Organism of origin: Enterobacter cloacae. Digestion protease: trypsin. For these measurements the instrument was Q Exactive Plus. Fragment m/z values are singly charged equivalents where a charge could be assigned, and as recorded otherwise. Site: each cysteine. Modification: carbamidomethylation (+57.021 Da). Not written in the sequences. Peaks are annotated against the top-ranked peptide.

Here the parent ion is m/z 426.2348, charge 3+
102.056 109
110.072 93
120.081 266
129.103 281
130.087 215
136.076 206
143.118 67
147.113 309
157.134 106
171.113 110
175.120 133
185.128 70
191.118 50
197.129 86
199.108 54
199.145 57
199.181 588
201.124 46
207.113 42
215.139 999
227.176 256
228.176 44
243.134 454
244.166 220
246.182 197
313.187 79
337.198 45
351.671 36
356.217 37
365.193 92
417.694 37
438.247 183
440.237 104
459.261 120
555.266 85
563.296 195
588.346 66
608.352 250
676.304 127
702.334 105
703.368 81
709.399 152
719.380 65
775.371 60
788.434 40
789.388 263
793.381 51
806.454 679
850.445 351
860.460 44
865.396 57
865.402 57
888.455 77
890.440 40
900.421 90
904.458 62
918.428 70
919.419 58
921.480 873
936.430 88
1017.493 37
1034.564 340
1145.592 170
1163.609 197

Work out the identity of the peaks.
147.113 (y1 +K); 246.182 (y2 +V); 588.346 (y5 +RGE); 703.368 (y6 +D); 850.445 (y7 +F); 921.480 (y8 +A); 1034.564 (y9 +I); 1163.609 (y10 +E); 243.134 (b2 +IE); 356.217 (b3 +I); 129.103 (y1-H2O); 130.087 (y1-NH3); 904.458 (y8-NH3); 1145.592 (y10-H2O); 215.139 (a2); 157.134 (int(IA-CO)); 185.128 (int(IA)); 102.056 (imm. E); 120.081 (imm. F)

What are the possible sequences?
{"IEIAFDRGEVK": "99%"}

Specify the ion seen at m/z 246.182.
The peak at m/z 246.182 belongs to y2, i.e. the last 2 residues (VK), charge 1+.

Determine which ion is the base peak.
mz=215.139; ion=a2; description=the first 2 residues (IE), charge 1+, minus CO

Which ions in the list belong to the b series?
b2 and b3.

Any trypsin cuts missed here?
n = 1; after R7.